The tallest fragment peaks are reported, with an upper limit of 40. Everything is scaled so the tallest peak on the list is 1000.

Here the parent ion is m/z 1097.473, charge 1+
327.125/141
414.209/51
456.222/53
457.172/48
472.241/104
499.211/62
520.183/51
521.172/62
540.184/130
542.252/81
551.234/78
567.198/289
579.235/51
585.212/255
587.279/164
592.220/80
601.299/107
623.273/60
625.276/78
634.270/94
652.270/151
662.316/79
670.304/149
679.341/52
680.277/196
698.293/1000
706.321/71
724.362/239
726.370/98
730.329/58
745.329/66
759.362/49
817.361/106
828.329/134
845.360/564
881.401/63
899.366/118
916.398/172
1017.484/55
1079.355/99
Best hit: EEDPNIFAY (prob. 0.80) or DEDPQLFAY (prob. 0.20)
More than one peptide fits the precursor and some of the fragments.
Annotated peaks (top candidate):
327.125/141 [int DPN]
414.209/51 [unassigned]
456.222/53 [unassigned]
457.172/48 [unassigned]
472.241/104 [unassigned]
499.211/62 [unassigned]
520.183/51 [unassigned]
521.172/62 [unassigned]
540.184/130 [unassigned]
542.252/81 [unassigned]
551.234/78 [unassigned]
567.198/289 [b5-H2O]
579.235/51 [unassigned]
585.212/255 [b5]
587.279/164 [unassigned]
592.220/80 [unassigned]
601.299/107 [unassigned]
623.273/60 [unassigned]
625.276/78 [unassigned]
634.270/94 [unassigned]
652.270/151 [unassigned]
662.316/79 [unassigned]
670.304/149 [a6]
679.341/52 [unassigned]
680.277/196 [b6-H2O]
698.293/1000 [b6]
706.321/71 [unassigned]
724.362/239 [y6]
726.370/98 [unassigned]
730.329/58 [unassigned]
745.329/66 [unassigned]
759.362/49 [unassigned]
817.361/106 [a7]
828.329/134 [b7-NH3]
845.360/564 [b7]
881.401/63 [unassigned]
899.366/118 [b8-NH3]
916.398/172 [b8]
1017.484/55 [unassigned]
1079.355/99 [unassigned]

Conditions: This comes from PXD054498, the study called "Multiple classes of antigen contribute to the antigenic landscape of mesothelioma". The sample was prepared from Homo sapiens. Sample conditions: material: pleural effusion cells; clinical group: epithelioid malignant pleural mesothelioma; extract: HLA class I peptides (W6/32 immunoprecipitation). These peptides were analyzed without prior protease digestion. Acquisition instrument: Bruker Daltonics timsTOF series.